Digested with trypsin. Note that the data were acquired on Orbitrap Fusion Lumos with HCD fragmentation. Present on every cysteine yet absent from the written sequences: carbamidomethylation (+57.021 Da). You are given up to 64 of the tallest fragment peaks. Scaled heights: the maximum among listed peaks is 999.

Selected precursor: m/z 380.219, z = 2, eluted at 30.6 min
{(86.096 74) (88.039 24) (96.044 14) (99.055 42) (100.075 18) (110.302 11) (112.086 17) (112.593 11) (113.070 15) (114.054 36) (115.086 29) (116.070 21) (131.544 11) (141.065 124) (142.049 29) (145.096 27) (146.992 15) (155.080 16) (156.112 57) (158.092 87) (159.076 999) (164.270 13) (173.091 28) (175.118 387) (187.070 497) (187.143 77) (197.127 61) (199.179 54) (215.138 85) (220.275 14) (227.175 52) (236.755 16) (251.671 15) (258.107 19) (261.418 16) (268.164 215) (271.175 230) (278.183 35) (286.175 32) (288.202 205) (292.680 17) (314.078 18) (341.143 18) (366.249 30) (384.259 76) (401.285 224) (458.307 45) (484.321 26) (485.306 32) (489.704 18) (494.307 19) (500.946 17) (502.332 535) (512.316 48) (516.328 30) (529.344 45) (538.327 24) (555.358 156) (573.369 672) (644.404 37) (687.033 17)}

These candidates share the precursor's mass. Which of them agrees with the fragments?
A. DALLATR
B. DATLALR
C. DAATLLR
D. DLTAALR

C. Number of matched b and y ions: 4 for A, 5 for B, 9 for C and 3 for D.

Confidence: high
Assignments: 175.12 -> y1, 288.20 -> y2, 401.29 -> y3, 502.33 -> y4, 251.67 -> y4^2, 573.37 -> y5, 644.40 -> y6, 187.07 -> b2, 258.11 -> b3, 158.09 -> y1-NH3, 271.18 -> y2-NH3, 384.26 -> y3-NH3, 484.32 -> y4-H2O, 485.31 -> y4-NH3, 555.36 -> y5-H2O, 278.18 -> y5-H2O^2, 341.14 -> b4-H2O, 88.04 -> a1, 159.08 -> a2, 145.10 -> int. AT-CO, 155.08 -> int. AT-H2O, 173.09 -> int. AT, 187.14 -> int. TL-CO, 197.13 -> int. TL-H2O, 199.18 -> int. LL-CO, 215.14 -> int. TL, 227.18 -> int. LL, 268.16 -> int. ATL-H2O, 286.18 -> int. ATL, 86.10 -> imm(L/I), 112.09 -> imm(R-NH3)